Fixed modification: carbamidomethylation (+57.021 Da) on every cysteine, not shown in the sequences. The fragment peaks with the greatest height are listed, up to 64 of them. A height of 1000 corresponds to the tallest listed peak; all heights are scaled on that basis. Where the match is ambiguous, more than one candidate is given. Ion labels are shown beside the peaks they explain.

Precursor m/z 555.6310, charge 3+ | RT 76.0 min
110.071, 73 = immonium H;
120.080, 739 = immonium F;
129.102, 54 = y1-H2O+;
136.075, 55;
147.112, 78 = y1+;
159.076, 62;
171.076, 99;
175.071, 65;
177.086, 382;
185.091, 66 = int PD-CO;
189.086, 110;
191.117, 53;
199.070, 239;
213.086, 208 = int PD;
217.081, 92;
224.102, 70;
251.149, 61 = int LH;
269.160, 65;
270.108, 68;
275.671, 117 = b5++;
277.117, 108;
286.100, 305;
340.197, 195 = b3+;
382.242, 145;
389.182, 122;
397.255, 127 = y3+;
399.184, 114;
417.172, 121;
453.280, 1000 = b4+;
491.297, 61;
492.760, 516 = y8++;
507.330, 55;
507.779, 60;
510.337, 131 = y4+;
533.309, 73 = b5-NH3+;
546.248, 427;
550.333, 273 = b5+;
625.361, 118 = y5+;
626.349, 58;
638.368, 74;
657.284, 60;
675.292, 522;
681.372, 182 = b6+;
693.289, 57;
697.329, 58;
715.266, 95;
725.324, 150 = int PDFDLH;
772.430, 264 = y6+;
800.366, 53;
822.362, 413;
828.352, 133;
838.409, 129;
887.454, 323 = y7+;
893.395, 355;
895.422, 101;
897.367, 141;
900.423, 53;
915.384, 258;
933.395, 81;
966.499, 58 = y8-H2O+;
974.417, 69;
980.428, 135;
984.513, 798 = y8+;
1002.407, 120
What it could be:
  [Carbamyl]-APKIPMPDFDLHLK - 80%

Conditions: In terms of species, the sample is from Homo sapiens. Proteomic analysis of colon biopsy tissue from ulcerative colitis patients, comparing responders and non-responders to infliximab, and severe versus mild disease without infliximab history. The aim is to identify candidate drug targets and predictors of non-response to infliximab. Experimental condition: material: colon biopsy tissue; clinical group: severe ulcerative colitis; treatment: none (no infliximab history). Protein digestion was performed with trypsin. MS instrument: Orbitrap Exploris 480 | fragmentation: HCD.